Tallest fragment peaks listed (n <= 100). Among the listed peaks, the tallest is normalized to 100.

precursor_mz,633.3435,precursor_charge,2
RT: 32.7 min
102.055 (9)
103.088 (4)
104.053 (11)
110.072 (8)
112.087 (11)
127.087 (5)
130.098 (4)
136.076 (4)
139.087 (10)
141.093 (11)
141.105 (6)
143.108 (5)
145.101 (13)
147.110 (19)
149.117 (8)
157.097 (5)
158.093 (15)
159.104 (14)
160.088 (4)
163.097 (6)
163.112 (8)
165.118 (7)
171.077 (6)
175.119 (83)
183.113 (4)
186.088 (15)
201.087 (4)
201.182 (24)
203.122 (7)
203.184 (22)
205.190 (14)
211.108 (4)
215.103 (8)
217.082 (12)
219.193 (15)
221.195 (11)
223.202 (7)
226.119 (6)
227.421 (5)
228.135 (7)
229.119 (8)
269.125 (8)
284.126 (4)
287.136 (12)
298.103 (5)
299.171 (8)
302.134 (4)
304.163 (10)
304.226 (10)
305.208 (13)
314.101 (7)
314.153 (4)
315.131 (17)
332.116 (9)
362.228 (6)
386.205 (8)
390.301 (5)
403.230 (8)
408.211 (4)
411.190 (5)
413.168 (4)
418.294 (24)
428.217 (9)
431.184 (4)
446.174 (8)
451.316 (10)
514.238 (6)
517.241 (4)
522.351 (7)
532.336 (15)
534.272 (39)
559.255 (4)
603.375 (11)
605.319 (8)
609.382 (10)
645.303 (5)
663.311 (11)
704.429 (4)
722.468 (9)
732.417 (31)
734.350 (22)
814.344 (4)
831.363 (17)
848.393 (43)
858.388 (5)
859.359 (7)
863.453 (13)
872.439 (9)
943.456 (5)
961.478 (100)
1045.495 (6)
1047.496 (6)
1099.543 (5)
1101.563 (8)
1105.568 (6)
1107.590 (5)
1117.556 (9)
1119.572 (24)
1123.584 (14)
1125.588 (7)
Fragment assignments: y_1 +R at 175.12, y_2 +E at 304.16, y_3 +V at 403.23, y_4 +M at 534.27, y_5 +E at 663.31, y_6 +A at 734.35, y_7 +N at 848.39, b_1 +[+304.2054]-I at 418.29, b_2 +N at 532.34, b_3 +A at 603.38, b_4 +E at 732.42, b_5 +M at 863.45, y_1-17 at 158.09, y_2-17 at 287.14, y_3-17 at 386.21, y_4-17 at 517.24, y_5-18 at 645.30, y_7-17 at 831.36, a_1 at 390.30, int NAE at 315.13, E immonium at 102.06, M immonium at 104.05, R-17 immonium at 112.09
Interpretation: [+304.2054]-INAEMVER, very high, 99%
PTMs: an iTRAQ 8-plex tag on the N-terminus
Chemical formula: C46[13C]7H92N15[15N]O17S
Calculated monoisotopic mass: 1264.6752 Da
Precursor mass error: -2.2 ppm
Backbone bonds with an ion: 7 of 7
Protein match: Uridine 5'-monophosphate synthase (UMPS, A0A452G192)
Protein's organism: Capra hircus
Neutral mass: 1264.672 Da

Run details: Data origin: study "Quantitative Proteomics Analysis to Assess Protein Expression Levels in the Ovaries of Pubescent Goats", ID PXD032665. Source species: Capra hircus. Experimental condition: strain: Anhui white goat; material: ovary; itraq mix: prepubertal and pubertal ovaries. The digest was prepared with trypsin. Acquisition instrument: Q Exactive HF.